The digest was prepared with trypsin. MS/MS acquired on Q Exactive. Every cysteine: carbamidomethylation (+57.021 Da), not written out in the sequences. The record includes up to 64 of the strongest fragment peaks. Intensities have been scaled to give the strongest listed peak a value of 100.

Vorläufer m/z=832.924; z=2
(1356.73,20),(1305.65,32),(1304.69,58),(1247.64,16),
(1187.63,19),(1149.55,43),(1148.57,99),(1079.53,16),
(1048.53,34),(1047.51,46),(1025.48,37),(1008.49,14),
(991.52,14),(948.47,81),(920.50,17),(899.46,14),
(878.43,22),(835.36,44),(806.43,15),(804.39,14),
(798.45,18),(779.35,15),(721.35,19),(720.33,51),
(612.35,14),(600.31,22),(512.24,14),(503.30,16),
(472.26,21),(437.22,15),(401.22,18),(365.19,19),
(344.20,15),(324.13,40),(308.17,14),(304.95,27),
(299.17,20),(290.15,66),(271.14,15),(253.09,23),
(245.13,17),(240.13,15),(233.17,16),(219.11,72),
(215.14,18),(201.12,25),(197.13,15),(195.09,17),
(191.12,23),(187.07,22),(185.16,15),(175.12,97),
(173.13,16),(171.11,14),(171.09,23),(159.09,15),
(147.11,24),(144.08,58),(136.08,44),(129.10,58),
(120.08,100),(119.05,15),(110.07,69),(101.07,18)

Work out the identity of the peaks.
175.12 y1 +R
720.33 y6
835.36 y7 +D
948.47 y8 +I
1047.51 y9 +V
1148.57 y10 +T
1247.64 y11 +V
219.11 b2 +FA
290.15 b3 +A
600.31 b7-H2O
191.12 a2
271.14 int(AAAG)
299.17 int(AAGV)
120.08 F immonium
159.09 W immonium

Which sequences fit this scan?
{"FAAAGVTVIDNSSAWR": 0.99}

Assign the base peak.
The annotation at m/z 120.08 is F immonium, which stands for the immonium ion of phenylalanine.